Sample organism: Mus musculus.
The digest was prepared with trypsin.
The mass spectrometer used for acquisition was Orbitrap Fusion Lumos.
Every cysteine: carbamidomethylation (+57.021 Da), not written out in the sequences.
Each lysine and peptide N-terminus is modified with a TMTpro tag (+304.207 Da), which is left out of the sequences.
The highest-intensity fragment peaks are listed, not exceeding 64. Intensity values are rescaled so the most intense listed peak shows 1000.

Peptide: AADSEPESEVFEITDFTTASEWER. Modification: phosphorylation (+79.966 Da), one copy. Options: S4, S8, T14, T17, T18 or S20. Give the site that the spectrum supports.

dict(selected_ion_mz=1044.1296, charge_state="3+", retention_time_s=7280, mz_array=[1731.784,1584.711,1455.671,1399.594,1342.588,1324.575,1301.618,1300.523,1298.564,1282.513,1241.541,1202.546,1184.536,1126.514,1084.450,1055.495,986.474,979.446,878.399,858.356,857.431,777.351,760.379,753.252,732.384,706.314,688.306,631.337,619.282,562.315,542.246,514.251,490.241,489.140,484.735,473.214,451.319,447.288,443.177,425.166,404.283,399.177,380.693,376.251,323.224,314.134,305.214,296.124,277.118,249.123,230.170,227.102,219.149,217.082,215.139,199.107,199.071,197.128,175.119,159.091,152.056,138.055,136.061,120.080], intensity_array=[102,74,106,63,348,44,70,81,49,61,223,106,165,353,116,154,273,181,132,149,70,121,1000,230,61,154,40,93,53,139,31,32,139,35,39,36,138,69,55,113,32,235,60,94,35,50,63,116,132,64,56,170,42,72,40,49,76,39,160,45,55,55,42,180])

The modified site is S4, giving AADS(+79.97)EPESEVFEITDFTTASEWER. b5 at 858.356 and b7 at 1084.450 will fit S4 but will not fit S8. The evidence from b5 at 858.356, b7 at 1084.450 and y11 at 1342.588 fits S4 and not T14. y8 at 979.446, y9 at 1126.514 and y11 at 1342.588 can be matched with the modification on S4, but not with it on T17.

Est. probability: 0.99
Assigned peaks: 120.080 imm. F; 159.091 imm. W; 175.119 y1; 197.128 int IT-H2O; 199.071 int ES-H2O; 199.107 int EP-CO; 215.139 int IT; 217.082 int ES; 227.102 int EP; 249.123 int FT; 277.118 int FE; 296.124 int PES-H2O; 305.214 intact tag; 314.134 int PES; 376.251 b1; 443.177 int EPES; 447.288 b2; 473.214 y3-NH3; 490.241 y3; 542.246 int PESEV; 562.315 b3; 619.282 y4; 631.337 b4-H3PO4; 688.306 y5-H2O; 706.314 y5; 760.379 b5-H3PO4; 777.351 y6; 857.431 b6-H3PO4; 858.356 b5; 878.399 y7; 979.446 y8; 986.474 b7-H3PO4; 1084.450 b7; 1126.514 y9; 1202.546 b9-H3PO4; 1241.541 y10; 1282.513 b9-H2O; 1300.523 b9; 1301.618 b10-H3PO4; 1324.575 y11-H2O; 1342.588 y11; 1399.594 b10; 1455.671 y12; 1584.711 y13; 1731.784 y14